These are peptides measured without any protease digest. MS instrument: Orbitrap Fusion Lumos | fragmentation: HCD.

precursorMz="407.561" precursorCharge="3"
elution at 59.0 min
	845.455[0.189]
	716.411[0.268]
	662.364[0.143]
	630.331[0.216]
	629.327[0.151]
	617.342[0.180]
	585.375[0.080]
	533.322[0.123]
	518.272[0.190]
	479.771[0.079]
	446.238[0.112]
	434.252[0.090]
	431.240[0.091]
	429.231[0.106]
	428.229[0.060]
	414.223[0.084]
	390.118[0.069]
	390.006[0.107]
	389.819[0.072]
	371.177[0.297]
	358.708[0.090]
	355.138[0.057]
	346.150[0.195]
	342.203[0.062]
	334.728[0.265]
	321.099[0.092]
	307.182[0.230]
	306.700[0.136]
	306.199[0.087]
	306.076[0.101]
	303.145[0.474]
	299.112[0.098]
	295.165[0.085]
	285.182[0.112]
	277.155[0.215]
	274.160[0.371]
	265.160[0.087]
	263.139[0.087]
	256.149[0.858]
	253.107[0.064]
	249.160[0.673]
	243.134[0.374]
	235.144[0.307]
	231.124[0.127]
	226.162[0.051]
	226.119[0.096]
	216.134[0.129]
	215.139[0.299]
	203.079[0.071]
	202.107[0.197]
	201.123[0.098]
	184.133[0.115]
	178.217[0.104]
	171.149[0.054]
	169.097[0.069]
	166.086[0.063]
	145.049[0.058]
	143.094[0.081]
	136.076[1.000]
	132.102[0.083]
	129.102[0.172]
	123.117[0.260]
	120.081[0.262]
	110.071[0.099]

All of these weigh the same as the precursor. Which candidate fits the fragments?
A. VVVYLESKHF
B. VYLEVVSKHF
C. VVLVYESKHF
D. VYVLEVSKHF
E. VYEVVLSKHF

Candidate B: VYLEVVSKHF.

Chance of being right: 0.99
Fragment matches: {"166.086": "y1", "303.145": "y2", "431.240": "y3", "518.272": "y4", "617.342": "y5", "716.411": "y6", "358.708": "y6^2", "845.455": "y7", "479.771": "y8^2", "263.139": "b2", "414.223": "y7-18^2", "235.144": "a2", "342.203": "int. LEV", "110.071": "immonium H", "120.081": "immonium F", "136.076": "immonium Y"}